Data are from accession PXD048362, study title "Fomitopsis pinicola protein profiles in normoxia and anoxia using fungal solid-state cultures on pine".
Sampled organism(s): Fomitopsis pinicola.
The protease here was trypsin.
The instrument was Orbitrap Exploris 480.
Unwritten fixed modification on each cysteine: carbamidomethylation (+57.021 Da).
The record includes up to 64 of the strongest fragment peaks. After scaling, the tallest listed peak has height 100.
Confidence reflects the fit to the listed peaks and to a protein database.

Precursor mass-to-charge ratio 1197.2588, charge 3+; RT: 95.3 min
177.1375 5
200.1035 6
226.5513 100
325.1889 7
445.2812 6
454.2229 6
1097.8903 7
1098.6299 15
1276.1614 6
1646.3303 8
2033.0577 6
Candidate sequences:
1. AAGTPLNEGDIAVLDANDYHYYQPGWTLVGAGLK (60%)
Measured neutral mass: 3588.755 Da
Annotation: 1098.6299 is y11 | 445.2812 is y5 | 200.1035 is b3